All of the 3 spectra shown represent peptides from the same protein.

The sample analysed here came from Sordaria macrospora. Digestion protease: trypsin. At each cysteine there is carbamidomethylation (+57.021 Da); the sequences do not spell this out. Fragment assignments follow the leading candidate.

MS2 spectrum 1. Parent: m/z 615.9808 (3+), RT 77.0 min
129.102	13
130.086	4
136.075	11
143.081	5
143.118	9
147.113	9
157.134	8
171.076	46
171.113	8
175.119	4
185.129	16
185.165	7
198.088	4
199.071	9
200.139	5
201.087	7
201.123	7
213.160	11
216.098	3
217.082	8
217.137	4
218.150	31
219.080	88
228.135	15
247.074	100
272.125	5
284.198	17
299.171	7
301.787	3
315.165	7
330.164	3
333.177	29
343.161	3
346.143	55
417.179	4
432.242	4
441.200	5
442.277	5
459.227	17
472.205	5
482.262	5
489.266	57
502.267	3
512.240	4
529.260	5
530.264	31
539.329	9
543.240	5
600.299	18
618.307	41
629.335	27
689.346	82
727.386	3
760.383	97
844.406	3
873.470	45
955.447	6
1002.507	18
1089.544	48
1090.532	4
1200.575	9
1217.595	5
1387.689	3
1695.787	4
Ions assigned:
y1-H2O 129.102
y1-NH3 130.086
int. AA 143.081
int. AV-CO 143.118
y1 147.113
int. LA-CO 157.134
int. AV 171.113
int. LA 185.129
int. VL-CO 185.165
int. QS-H2O 198.088
int. SE-H2O 199.071
y2-H2O 200.139
int. AE 201.087
y2-NH3 201.123
int. VL 213.160
int. QS 216.098
int. SE 217.082
y2 218.150
a2 219.080
int. VQ 228.135
b2 247.074
int. AAE 272.125
int. VLA 284.198
int. AVQ 299.171
y3-H2O 315.165
int. SEL 330.164
y3 333.177
int. GVDA 343.161
b3 346.143
y4 432.242
b4 459.227
y5 489.266
a5 502.267
b5 530.264
y6-H2O 600.299
y6 618.307
b6 629.335
y7 689.346
y8 760.383
y9 873.470
b9-H2O 955.447
y10 1002.507
y11 1089.544
y12-NH3 1200.575
y12 1217.595
y14 1387.689
Call: DMVLAVQSELAAEGVDAK
ID confidence: confident

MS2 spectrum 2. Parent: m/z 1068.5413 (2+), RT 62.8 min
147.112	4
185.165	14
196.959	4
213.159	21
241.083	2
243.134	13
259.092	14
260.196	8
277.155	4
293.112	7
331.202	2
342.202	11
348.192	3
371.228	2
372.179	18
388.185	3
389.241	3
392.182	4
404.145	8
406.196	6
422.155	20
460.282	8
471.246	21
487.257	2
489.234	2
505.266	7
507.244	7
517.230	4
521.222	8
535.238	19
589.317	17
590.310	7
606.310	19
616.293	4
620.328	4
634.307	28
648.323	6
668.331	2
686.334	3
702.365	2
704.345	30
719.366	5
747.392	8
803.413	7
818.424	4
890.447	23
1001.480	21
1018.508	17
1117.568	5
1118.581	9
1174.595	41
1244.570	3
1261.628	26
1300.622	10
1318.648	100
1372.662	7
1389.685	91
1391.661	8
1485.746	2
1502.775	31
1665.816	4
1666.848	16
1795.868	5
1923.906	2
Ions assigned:
y1 147.112
a2 185.165
b2 213.159
int. EE-H2O 241.083
int. LE 243.134
int. EE 259.092
y2 260.196
int. YI 277.155
int. EY 293.112
b3 342.202
int. YIA 348.192
y3-H2O 371.228
int. LEE 372.179
int. EYI-H2O 388.185
y3 389.241
int. EEY-H2O 404.145
int. EYI 406.196
int. EEY 422.155
y4 460.282
b4 471.246
int. LEEY 535.238
y5 589.317
a5 606.310
b5-H2O 616.293
b5 634.307
y6-H2O 686.334
y6 704.345
b6 747.392
y7 803.413
b7 818.424
y8 890.447
b10-H2O 1001.480
y9 1018.508
y10 1117.568
b11 1118.581
y11 1174.595
y12 1261.628
y13-H2O 1300.622
y13 1318.648
y14-NH3 1372.662
y14 1389.685
y15-NH3 1485.746
y15 1502.775
y16 1665.816
y18 1923.906
Call: VLEEYIAGSGVQSVDEAELK
ID confidence: confident

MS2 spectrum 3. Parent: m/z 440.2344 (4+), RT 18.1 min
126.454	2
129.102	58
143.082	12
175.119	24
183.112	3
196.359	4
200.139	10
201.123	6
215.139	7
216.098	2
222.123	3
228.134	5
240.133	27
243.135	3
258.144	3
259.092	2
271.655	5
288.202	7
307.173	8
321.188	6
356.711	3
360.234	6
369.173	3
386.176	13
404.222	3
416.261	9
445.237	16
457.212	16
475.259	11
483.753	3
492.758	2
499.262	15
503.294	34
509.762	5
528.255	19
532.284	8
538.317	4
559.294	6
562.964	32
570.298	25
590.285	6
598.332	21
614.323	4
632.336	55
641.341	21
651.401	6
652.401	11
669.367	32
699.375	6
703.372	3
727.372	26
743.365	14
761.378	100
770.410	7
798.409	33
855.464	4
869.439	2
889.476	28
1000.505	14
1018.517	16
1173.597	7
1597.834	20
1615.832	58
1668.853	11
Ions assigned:
b2 143.082
y1 175.119
int. SQ 216.098
int. EK-H2O 240.133
int. EK 258.144
int. EE 259.092
y2 288.202
int. GRGD 386.176
y3 416.261
y7++ 445.237
y4 503.294
y8++ 509.762
b6 528.255
y9++ 559.294
y15+++ 562.964
y5-H2O 614.323
y5 632.336
b7 641.341
y6-H2O 743.365
y6 761.378
b9 869.439
y7 889.476
y8-H2O 1000.505
y8 1018.517
y14-H2O 1597.834
y14 1615.832
y15-H2O 1668.853
Call: AAGRGDLVEKEESQIR
ID confidence: confident

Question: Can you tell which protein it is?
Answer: Altered inheritance of mitochondria protein 41 (AIM41, A0A8S9A0Y3).

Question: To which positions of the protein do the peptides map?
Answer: AAGRGDLVEKEESQIR (124-139), VLEEYIAGSGVQSVDEAELK (140-159), DMVLAVQSELAAEGVDAK (160-177).

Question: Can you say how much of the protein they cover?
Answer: Coverage = 54/214 residues = 25%.